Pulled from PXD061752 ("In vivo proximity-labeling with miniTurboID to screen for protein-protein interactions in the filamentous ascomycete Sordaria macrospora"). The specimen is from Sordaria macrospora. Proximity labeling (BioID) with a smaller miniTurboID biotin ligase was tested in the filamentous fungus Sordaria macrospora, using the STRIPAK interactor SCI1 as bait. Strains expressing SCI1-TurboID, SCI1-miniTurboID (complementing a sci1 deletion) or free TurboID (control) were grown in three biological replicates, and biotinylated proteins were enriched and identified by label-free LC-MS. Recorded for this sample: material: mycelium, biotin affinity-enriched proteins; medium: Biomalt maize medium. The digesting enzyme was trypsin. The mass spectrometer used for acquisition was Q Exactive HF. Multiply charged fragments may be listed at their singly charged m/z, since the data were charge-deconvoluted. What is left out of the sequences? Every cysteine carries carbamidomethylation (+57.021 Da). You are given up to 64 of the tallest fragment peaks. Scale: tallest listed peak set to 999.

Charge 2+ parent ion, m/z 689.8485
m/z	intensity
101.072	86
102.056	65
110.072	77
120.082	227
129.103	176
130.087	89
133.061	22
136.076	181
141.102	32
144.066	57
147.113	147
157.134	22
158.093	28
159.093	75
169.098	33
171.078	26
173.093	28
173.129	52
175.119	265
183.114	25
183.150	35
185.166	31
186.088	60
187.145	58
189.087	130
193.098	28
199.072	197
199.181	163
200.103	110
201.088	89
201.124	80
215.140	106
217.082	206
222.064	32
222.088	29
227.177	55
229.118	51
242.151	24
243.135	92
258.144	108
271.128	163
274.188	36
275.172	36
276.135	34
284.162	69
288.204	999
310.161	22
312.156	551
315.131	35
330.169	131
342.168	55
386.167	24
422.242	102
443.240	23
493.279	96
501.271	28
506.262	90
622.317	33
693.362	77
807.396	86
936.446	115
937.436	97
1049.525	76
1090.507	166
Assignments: 147.113 y1, 275.172 y2, 422.242 y3, 493.279 y4, 622.317 y5, 693.362 y6, 807.396 y7, 936.446 y8, 1049.525 y9, 217.082 b2, 330.169 b3, 129.103 y1-H2O, 130.087 y1-NH3, 258.144 y2-NH3, 199.072 b2-H2O, 312.156 b3-H2O, 189.087 a2, 315.131 internal-ENA, 386.167 internal-NAEA, 101.072 Imm-Q, 102.056 Imm-E, 120.082 Imm-F
Shortlist:
#1 DTLIENAEAFQK: near certain, 99%
Modified residues: none | Share of listed intensity explained: 43% | Cleavages seen: 10 of 11 | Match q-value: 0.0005 | Protein match: MAP kinase kinase kinase (SMACR_02801, A0A8S9A2N4) | Organism: Sordaria macrospora | Order not fixed by the main ion series: D1-T2